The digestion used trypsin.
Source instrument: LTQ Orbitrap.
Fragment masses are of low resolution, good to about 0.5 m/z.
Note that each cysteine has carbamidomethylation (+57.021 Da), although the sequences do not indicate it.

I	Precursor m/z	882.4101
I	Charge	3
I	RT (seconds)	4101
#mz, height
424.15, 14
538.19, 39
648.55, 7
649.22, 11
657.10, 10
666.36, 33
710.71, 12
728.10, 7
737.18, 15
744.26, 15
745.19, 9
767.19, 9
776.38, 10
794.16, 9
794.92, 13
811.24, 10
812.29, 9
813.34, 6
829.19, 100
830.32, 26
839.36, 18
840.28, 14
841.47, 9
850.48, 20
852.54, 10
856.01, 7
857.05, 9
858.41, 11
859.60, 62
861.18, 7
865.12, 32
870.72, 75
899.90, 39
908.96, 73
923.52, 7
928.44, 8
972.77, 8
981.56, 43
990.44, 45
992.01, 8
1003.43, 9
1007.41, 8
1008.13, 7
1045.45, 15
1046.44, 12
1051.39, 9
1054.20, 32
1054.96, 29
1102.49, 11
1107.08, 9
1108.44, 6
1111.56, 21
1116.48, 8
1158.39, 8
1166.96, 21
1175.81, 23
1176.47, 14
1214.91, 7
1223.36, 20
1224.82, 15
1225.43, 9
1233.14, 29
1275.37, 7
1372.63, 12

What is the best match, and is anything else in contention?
{"SLLTEADAGHTEFTDEVYQNENR(+6)": "99%"}

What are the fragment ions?
m/z 424.15: y3
m/z 538.19: y4
m/z 649.22: y5-NH3
m/z 666.36: y5
m/z 710.71: y11++
m/z 737.18: b14++
m/z 794.92: b15++
m/z 811.24: y6-H2O
m/z 829.19: y6
m/z 830.32: y6 iso1
m/z 850.48: b16-H2O++
m/z 858.41: b9
m/z 859.60: b16++
m/z 899.90: b17-H2O++
m/z 908.96: b17++
m/z 928.44: y7
m/z 981.56: b18-H2O++
m/z 990.44: b18++
m/z 1045.45: b19-H2O++
m/z 1051.39: y18++
m/z 1054.20: b19++
m/z 1102.49: b20-H2O++
m/z 1107.08: y19-H2O++
m/z 1111.56: b20++
m/z 1116.48: y19++
m/z 1166.96: y20++ or b21-H2O++
m/z 1176.47: b21++
m/z 1223.36: y21++
m/z 1225.43: b12
m/z 1233.14: b22++
m/z 1372.63: b13